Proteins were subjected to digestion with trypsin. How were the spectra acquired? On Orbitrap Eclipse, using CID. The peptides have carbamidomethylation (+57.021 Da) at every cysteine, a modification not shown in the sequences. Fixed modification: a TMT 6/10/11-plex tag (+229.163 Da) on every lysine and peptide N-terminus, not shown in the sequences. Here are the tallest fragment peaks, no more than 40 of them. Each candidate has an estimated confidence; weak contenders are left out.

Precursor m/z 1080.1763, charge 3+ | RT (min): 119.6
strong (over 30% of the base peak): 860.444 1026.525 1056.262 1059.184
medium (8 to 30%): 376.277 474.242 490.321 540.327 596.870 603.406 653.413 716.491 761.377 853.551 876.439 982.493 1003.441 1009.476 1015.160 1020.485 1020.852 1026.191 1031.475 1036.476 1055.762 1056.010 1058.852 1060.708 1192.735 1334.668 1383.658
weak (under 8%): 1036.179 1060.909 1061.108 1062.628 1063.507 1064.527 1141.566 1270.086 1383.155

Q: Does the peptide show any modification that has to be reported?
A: Yes. On the peptide: oxidation on M10 and phosphorylation on S11.

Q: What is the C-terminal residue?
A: That is lysine (K).

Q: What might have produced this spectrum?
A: {"EDGMVVCPEM(ox)S(ph)EEDILPEHLINK": "fairly high", "EDGM(ox)VVCPEMS(ph)EEDILPEHLINK": "very low"}
Same sequence; the site is what is uncertain.

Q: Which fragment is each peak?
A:
m/z 376.277: y1 +K
m/z 490.321: y2 +N
m/z 603.406: y3 +I
m/z 716.491: y4 +L
m/z 853.551: y5 +H
m/z 540.327: y7^2 +PE
m/z 1192.735: y8 +L
m/z 596.870: y8^2
m/z 653.413: y9^2 +I
m/z 1383.155: y21^2
m/z 474.242: b2 +ED
m/z 761.377: b5 +GMV
m/z 860.444: b6 +V
m/z 1020.485: b7 +C
m/z 1062.628: y7-NH3
m/z 1058.852: parent-CH4SO^3
m/z 1383.658: y21^2 iso1

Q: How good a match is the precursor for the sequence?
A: The m/z calculates to 1080.1756, so the error is +0.6 ppm.